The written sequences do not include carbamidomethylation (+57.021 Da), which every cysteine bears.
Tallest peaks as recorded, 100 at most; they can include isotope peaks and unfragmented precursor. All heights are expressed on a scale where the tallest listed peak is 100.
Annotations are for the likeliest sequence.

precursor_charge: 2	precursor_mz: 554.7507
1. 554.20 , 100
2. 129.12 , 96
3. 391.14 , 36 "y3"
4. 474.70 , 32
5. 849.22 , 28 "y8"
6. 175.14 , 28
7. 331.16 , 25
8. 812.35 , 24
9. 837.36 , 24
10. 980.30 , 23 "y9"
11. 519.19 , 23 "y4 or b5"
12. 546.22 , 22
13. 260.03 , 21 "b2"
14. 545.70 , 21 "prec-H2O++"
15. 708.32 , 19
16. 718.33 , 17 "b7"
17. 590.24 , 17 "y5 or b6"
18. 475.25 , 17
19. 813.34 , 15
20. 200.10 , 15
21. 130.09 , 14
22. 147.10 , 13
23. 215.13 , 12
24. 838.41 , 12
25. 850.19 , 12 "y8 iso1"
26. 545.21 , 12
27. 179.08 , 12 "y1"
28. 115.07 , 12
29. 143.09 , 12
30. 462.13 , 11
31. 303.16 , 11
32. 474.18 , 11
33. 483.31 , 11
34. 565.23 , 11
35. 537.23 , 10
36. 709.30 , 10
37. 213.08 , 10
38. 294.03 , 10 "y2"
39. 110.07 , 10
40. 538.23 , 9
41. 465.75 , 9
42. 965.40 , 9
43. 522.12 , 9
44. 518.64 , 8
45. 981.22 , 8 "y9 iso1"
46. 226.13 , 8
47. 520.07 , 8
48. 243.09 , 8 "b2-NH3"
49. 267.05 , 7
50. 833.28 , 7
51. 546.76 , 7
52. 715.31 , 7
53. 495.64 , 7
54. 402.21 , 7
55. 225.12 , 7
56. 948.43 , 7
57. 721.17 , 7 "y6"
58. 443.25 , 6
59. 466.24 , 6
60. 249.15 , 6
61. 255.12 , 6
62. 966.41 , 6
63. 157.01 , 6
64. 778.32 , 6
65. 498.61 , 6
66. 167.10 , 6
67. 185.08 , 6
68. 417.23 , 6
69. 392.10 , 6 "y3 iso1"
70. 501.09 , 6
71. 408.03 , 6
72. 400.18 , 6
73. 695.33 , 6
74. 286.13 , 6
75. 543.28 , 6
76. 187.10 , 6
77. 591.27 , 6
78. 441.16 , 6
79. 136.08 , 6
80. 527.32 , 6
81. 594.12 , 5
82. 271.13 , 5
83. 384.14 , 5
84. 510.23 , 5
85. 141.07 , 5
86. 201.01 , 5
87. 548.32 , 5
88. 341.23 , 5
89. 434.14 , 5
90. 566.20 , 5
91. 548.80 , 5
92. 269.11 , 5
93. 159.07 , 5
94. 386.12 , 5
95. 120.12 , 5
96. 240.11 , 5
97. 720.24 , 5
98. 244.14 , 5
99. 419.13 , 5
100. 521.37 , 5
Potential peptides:
1) KMGAMAKPDC [99%]
Share of listed intensity explained: 21%
Bond coverage: 6 of 9
Protein: Fatty acid-binding protein 5 (FABP5, Q01469)
Species: Homo sapiens
Termini: one end was not made by the enzyme
Order not fixed by the main ion series: G3-A4, M5-K7

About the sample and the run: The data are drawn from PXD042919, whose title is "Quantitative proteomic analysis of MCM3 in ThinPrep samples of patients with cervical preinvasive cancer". The sample comes from Homo sapiens. Conditions of this sample: material: cervical cytology cells (ThinPrep liquid-based sample); method: Orbitrap Fusion Lumos, DDA. Digestion enzyme: trypsin. Fragment tolerance: 0.5 m/z.